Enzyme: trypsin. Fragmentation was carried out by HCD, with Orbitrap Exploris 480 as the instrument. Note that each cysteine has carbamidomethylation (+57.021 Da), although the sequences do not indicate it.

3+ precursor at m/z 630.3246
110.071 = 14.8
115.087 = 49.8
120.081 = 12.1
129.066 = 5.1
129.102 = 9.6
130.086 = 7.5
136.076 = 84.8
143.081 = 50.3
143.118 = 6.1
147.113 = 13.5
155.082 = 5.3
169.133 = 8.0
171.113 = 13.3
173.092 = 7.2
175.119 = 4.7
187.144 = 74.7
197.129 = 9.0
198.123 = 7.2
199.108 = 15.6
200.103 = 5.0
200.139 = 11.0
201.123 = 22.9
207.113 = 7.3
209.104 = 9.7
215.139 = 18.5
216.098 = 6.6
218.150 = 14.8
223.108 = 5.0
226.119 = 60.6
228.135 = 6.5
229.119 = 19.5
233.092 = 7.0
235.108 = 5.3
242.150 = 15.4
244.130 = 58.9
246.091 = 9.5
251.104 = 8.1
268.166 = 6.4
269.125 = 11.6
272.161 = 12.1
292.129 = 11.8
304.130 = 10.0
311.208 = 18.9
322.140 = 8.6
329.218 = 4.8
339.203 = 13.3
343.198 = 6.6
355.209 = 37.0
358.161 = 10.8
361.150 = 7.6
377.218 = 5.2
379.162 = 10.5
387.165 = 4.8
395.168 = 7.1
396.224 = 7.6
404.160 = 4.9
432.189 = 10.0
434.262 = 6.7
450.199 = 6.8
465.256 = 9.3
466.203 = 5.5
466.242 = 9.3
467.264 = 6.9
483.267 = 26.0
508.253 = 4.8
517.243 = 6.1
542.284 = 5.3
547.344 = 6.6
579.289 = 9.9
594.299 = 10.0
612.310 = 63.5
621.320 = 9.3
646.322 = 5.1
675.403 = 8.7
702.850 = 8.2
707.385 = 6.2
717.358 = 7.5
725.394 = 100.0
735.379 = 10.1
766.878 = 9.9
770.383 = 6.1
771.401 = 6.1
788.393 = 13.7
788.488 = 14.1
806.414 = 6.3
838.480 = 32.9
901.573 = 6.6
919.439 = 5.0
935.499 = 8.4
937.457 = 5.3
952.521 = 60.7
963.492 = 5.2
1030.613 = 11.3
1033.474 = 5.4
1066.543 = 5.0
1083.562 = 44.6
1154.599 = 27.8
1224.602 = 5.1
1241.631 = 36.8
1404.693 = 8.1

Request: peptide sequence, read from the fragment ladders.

In neutral form, the 3+ precursor at m/z 630.3246 has a mass of 1887.952 Da.

The y series goes from the C-terminus, and its starting value is water plus a proton (19.018):
y1 147.113: +128.095 = K
y2 218.150: +71.037 = A
y3 355.209: +137.059 = H
y4 483.267: +128.058 = Q
y5 612.310: +129.043 = E
y6 725.394: +113.084 = L/I
y7 838.480: +113.086 = L/I
y8 952.521: +114.041 = N
y9 1083.562: +131.041 = M
y10 1154.599: +71.037 = A
y11 1241.631: +87.032 = S
y12 1404.693: +163.062 = Y
Step from the last y ion to MH+: 484.27 = a stretch of undetermined residues

Start at 1.007 (a proton) and follow the b series from the N-terminus:
b2 143.081: +142.074 = tentatively A + A
b3 244.130: +101.049 = T

Given the precursor mass, the b ion at 244.130 and the y ion at 1404.693 break bonds that are 241.14 apart: a gap that could be L/I + Q

Together the steps give {142.074}T{241.14}YSAMNLLEQHAK, with each open stretch written as its mass. Each L may be isoleucine.

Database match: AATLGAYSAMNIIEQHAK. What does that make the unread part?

142.074 Da is AA, whose residues add up to 142.074.
241.14 Da is LGA, whose residues add up to 241.143.
Whole peptide: calculated 1887.951 Da, measured 1887.952.

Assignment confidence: 99%
Fragment assignments: 110.071: imm H; 115.087: a2; 129.066: GA internal; 129.102: y1-H2O; 130.086: y1-NH3; 136.076: imm Y; 143.081: b2; 143.118: LG-CO internal; 147.113: y1; 155.082: AT-H2O internal; 171.113: LG internal; 173.092: AT internal; 187.144: TL-CO internal; 197.129: TL-H2O internal; 200.139: y2-H2O; 201.123: y2-NH3; 207.113: AY-CO internal; 209.104: HA internal; 215.139: TL internal; 218.150: y2; 223.108: YS-CO internal; 226.119: b3-H2O; 228.135: NI internal; 233.092: YS-H2O internal; 235.108: AY internal; 242.150: LGA internal; 244.130: b3; 246.091: MN internal; 251.104: YS internal; 272.161: TLG internal; 292.129: GAY internal; 304.130: AYS-H2O internal; 322.140: AYS internal; 339.203: b4-H2O; 343.198: ATLG internal; 355.209: y3; 379.162: GAYS internal; 395.168: EQH internal; 396.224: b5-H2O; 404.160: SAMN internal; 465.256: y4-H2O; 466.203: EQHA internal; 466.242: y4-NH3; 467.264: b6-H2O; 483.267: y4; 508.253: IEQH internal; 542.284: y9++; 594.299: y5-H2O; 612.310: y5; 621.320: y11++; 702.850: y12++; 707.385: y6-H2O; 717.358: b8-H2O; 725.394: y6; 766.878: y14++; 788.393: b9-H2O; 838.480: y7; 919.439: b10-H2O; 935.499: y8-NH3; 952.521: y8; 1033.474: b11-H2O; 1066.543: y9-NH3; 1083.562: y9; 1154.599: y10; 1224.602: y11-NH3; 1241.631: y11; 1404.693: y12